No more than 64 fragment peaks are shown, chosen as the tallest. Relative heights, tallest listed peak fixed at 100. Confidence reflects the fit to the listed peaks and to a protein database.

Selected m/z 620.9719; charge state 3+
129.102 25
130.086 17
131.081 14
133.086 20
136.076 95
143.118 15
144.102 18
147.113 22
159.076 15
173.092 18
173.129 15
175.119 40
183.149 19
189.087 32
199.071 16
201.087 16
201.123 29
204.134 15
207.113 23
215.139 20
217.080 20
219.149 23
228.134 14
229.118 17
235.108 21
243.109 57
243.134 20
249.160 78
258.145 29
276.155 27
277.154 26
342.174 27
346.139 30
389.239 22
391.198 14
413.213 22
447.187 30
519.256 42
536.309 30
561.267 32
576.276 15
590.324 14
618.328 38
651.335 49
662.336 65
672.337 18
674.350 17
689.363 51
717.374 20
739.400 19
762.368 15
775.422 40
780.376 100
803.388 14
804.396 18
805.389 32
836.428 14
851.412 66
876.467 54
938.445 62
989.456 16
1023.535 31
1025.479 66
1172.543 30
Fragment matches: y1 +K 147.113; y2 +E 276.155; y3 +L 389.239; y4 +F 536.309; y5 +D 651.335; y6 +E 780.376; y7 +A 851.412; y8 +S 938.445; y9 +S 1025.479; y10 +F 1172.543; b2 +YI 277.154; b3 +N 391.198; b4 +Q 519.256; b5 +V 618.328; b6 +A 689.363; b7 +F 836.428; y1-18 129.102; y1-17 130.086; y2-18 258.145; y6-18 762.368; b6-17 672.337; a2 249.160; a5 590.324; internal SA-28 131.081; internal SA 159.076; internal AE-28 173.092; internal AE 201.087; internal FS-28 207.113; internal LE-28 215.139; internal IN 228.134; internal FS 235.108; internal NQ 243.109; internal LE 243.134; internal NQV 342.174; internal NQVA 413.213; immonium Y 136.076
Candidates, best first:
* YINQVAFSSAEDFLEK 0.95
Modified residues: none
Precursor error: -0.1 ppm
Explained intensity: 63%
Cleavages seen: 14 of 15
Precursor neutral mass: 1859.894 Da

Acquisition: Sample details: organism: Synechococcus; treatment: cyanophage infection. Cleaved with trypsin. Fragmentation by HCD; spectra measured on Q Exactive.